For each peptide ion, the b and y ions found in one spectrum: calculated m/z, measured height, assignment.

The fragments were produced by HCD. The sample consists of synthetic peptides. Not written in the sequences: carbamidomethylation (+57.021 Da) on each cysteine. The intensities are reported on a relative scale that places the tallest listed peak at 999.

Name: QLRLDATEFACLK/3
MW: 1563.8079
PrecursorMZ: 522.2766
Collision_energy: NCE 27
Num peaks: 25
147.1128 80 y1
242.1499 10 b2
246.1360 20 y4(2+)
260.1969 110 y2
313.6847 20 b5(2+)
319.6702 160 y5(2+)
349.2032 70 b6(2+)
398.2510 10 b3
399.7271 60 b7(2+)
420.2275 200 y3
434.7153 50 y7(2+)
464.2484 60 b8(2+)
491.2646 509 y4
511.3351 10 b4
626.3621 150 b5
638.3331 999 y5
662.3399 80 y11(2+)
697.3992 310 b6
709.8585 10 b12(2+)
718.8820 70 y12(2+)
767.3756 500 y6
798.4468 170 b7
868.4233 90 y7
927.4894 180 b8
939.4604 40 y8

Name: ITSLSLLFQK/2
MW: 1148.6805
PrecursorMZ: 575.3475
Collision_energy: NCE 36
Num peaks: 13
147.1128 180 y1
215.1390 559 b2
275.1714 330 y2
302.1711 50 b3
422.2398 989 y3
502.2871 100 b5
535.3239 529 y4
615.3712 70 b6
648.4079 280 y5
735.4399 879 y6
848.5240 310 y7
935.5560 999 y8
1036.6038 490 y9

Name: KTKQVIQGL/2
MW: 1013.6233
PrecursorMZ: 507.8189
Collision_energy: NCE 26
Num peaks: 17
132.1019 235 y1
189.1234 529 y2
230.1499 118 b2
317.1819 588 y3
349.7316 59 b6(2+)
358.2449 235 b3
413.7609 588 b7(2+)
430.2660 176 y4
442.2716 353 b8(2+)
486.3035 118 b4
529.3344 59 y5
585.3719 470 b5
698.4559 999 b6
785.4880 235 y7
826.5145 529 b7
883.5359 118 b8
886.5356 470 y8

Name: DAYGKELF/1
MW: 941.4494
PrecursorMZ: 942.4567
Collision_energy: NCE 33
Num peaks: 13
166.0863 60 y1
187.0713 110 b2
279.1703 30 y2
350.1347 300 b3
407.1561 330 b4
408.2129 10 y3
535.2511 180 b5
536.3079 180 y4
593.3293 150 y5
664.2937 999 b6
756.3926 60 y6
777.3777 320 b7
827.4298 20 y7

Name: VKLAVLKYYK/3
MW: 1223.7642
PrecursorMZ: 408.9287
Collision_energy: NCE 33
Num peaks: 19
147.1128 599 y1
228.1707 150 b2
301.1708 60 y4(2+)
310.1761 699 y2
341.2547 130 b3
357.7129 90 y5(2+)
407.2471 230 y6(2+)
412.2918 350 b4
442.7657 320 y7(2+)
473.2395 999 y3
499.3077 300 y8(2+)
511.3603 120 b5
563.3552 290 y9(2+)
601.3344 749 y4
624.4443 30 b6
714.4185 749 y5
813.4869 519 y6
884.5240 809 y7
997.6081 210 y8

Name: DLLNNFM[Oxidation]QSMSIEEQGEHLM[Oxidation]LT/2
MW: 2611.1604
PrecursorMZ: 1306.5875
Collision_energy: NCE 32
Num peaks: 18
229.1183 999 b2
380.1850 170 y3
456.2453 240 b4
493.2690 50 y4
570.2882 360 b5
630.3279 699 y5
717.3566 679 b6
759.3705 160 y6
816.3920 859 y7
864.3920 230 b7
944.4506 170 y8
1073.4932 400 y9
1079.4827 80 b9
1202.5358 649 y10
1315.6199 180 y11
1402.6519 360 y12
1533.6924 100 y13
1620.7244 80 y14

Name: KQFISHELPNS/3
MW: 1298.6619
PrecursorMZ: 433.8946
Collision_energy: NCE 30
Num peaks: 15
106.0499 280 y1
220.0928 10 y2
257.1608 20 b2
317.1456 20 y3
371.2057 170 b6(2+)
404.2292 30 b3
435.7271 999 b7(2+)
492.2691 769 b8(2+)
517.3133 30 b4
540.7955 140 b9(2+)
597.8170 70 b10(2+)
604.3453 50 b5
741.4042 50 b6
870.4468 120 b7
983.5309 110 b8

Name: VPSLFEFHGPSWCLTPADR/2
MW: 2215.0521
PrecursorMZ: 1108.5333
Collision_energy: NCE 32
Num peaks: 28
175.1190 270 y1
197.1284 50 b2
284.1605 60 b3
397.2445 60 b4
458.2358 280 y4
544.3130 60 b5
559.2834 110 y5
672.3675 60 y6
673.3555 100 b6
698.8250 160 y12(2+)
772.3592 100 y13(2+)
820.4240 90 b7
832.3982 80 y7
836.8805 70 y14(2+)
910.4147 170 y15(2+)
957.4828 200 b8
966.9567 100 y16(2+)
1010.4727 160 y17(2+)
1014.5043 140 b9
1018.4775 90 y8
1058.9991 410 y18(2+)
1202.5623 420 y10
1259.5837 999 y11
1396.6427 519 y12
1543.7111 200 y13
1672.7537 150 y14
1758.8308 80 b15
1819.8220 60 y15

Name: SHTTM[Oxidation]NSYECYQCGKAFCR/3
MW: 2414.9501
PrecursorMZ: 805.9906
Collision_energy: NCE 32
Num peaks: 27
175.1190 110 y1
225.0982 999 b2
326.1459 160 b3
335.1496 110 y2
369.6894 50 y6(2+)
388.1556 60 b7(2+)
449.7047 110 y7(2+)
482.2180 230 y3
553.2551 350 y4
595.2657 60 y9(2+)
675.2810 90 y10(2+)
681.3501 90 y5
688.2719 60 b6
738.3716 380 y6
739.8023 50 y11(2+)
775.3040 100 b7
864.8500 80 y13(2+)
898.4022 480 y7
921.8715 80 y14(2+)
1026.4608 250 y8
1067.4098 120 b9
1096.4369 80 y17(2+)
1189.5242 170 y9
1227.4406 50 b10
1349.5548 150 y10
1478.5974 90 y11
1641.6606 70 y12

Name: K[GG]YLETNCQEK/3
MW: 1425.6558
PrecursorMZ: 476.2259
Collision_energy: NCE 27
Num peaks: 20
136.0744 130 imm Y
147.1128 310 y1
260.1499 40 b3(2+)
276.1554 130 y2
282.6259 90 y4(2+)
324.6712 50 b4(2+)
339.6474 100 y5(2+)
390.1713 150 y6(2+)
404.2140 160 y3
406.2085 999 b2
432.2165 70 b6(2+)
512.2318 60 b7(2+)
519.2925 899 b3
564.2446 999 y4
648.3351 759 b4
678.2875 839 y5
749.3828 190 b5
779.3352 829 y6
863.4258 80 b6
908.3778 500 y7

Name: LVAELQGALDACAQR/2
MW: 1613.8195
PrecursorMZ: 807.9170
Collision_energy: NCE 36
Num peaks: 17
175.1190 310 y1
213.1598 480 b2
284.1969 240 b3
303.1775 30 y2
374.2146 50 y3
413.2395 240 b4
534.2453 90 y4
605.2824 719 y5
720.3093 270 y6
751.3750 30 y14(2+)
833.3934 290 y7
904.4305 210 y8
961.4520 999 y9
1089.5106 410 y10
1202.5946 230 y11
1331.6372 50 y12
1402.6743 120 y13